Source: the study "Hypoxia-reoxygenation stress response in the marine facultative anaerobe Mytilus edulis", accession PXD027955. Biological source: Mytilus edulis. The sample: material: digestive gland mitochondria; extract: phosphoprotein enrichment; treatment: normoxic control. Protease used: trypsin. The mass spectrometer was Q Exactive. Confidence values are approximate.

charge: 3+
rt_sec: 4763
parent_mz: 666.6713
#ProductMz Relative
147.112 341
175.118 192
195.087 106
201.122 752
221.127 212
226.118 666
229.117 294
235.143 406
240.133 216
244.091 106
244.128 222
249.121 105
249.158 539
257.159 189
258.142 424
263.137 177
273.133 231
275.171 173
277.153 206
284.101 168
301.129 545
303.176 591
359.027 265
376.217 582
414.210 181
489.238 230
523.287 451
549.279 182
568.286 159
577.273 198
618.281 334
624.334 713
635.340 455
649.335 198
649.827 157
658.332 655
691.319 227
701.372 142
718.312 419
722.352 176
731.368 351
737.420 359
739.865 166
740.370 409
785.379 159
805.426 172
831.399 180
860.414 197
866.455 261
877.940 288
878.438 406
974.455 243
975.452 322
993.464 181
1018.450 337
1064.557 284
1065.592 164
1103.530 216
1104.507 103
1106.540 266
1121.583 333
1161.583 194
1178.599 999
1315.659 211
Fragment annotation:
* 147.112 = y1
* 195.087 = int HG
* 221.127 = int TF-CO
* 226.118 = b3-H2O
* 235.143 = int VY-CO
* 244.128 = b3
* 249.121 = int TF
* 249.158 = int YI-CO
* 257.159 = y2-H2O
* 258.142 = y2-NH3
* 263.137 = int VY
* 273.133 = int YH-CO
* 275.171 = y2
* 277.153 = int YI
* 301.129 = int YH
* 376.217 = y3
* 414.210 = int IYH
* 523.287 = y4
* 577.273 = int YIYH
* 624.334 = y5
* 649.335 = y12-H2O++
* 649.827 = y12-NH3++
* 658.332 = y12++
* 737.420 = y6
* 739.865 = y13++
* 866.455 = y7
* 877.940 = y15++
* 878.438 = y15++ isotope
* 1064.557 = y9
* 1121.583 = y10
* 1161.583 = y11-NH3
* 1178.599 = y11
* 1315.659 = y12
Plausible peptides:
* GSVYIYHGGPTELTFTQK: 99%
Calculated mass: 1996.9894 Da
Mass error: +1.3 ppm
Explained intensity: 58%
Bond coverage: 13 of 17
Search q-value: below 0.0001
From protein: Integrin alpha second immunoglobulin-like domain-containing protein (MEDL_62711, A0A8S3UYC4)
Taxon: Mytilus edulis
Order not fixed by the main ion series: G1-V3, Y4-I5, P10-T11